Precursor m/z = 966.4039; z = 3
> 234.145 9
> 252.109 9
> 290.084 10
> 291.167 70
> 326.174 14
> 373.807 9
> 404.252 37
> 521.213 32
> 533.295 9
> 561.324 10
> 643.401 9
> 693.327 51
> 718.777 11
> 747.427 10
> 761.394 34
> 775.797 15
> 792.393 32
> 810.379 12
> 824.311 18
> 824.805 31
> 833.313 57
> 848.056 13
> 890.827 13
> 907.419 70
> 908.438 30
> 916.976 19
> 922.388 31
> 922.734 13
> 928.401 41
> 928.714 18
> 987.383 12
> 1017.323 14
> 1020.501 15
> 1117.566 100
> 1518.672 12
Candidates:
1) DPGHNDKHTGC(cam)C(cam)GDNDPIDVC(cam)EIGSK [0.99]
Mods: carbamidomethylation on C11, carbamidomethylation on C12 and carbamidomethylation on C21 | Matched intensity: 69% | Bond coverage: 13 of 25 | Protein: Inorganic pyrophosphatase (PPA1, Q15181) | Protein's organism: Homo sapiens
What each peak is: 1117.566 y10, 907.419 y8, 291.167 y3, 833.313 b15²⁺, 693.327 y6, 404.252 y4, 792.393 y7, 521.213 b5, 824.805 b15-NH3²⁺, 824.311 b15-H2O²⁺, 1020.501 y9, 326.174 internal-DPI, 890.827 b16²⁺, 987.383 b18-NH3²⁺, 1518.672 y14, 718.777 b13²⁺, 290.084 internal-C(cam)E, 252.109 internal-HN, 234.145 y2, 533.295 y5

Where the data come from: Species sampled: Homo sapiens. Recorded for this sample: material: cultured colon cancer cells; method: Q Exactive LC-MS/MS. Note that fragmentation was by HCD.